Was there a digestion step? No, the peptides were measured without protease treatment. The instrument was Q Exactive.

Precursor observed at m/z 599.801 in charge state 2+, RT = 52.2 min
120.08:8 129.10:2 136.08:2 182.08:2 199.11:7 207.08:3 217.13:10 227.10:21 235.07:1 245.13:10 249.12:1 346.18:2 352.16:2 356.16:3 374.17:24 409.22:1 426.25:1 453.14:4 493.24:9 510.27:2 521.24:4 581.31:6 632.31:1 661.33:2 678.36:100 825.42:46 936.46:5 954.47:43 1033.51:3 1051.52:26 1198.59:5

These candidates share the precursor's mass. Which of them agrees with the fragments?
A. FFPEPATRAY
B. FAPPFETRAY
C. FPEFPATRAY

Answer: C

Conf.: 99%
Peak labels: 136.08 imm(Y), 182.08 y1, 199.11 internal PE-CO, 217.13 a2, 227.10 internal PE, 245.13 b2, 346.18 a3, 356.16 b3-H2O, 374.17 b3, 409.22 y3, 426.25 internal PATR, 493.24 y4-NH3, 510.27 y4, 521.24 b4, 581.31 y5, 661.33 y6-NH3, 678.36 y6, 825.42 y7, 936.46 y8-H2O, 954.47 y8, 1033.51 y9-H2O, 1051.52 y9, 1198.59 prec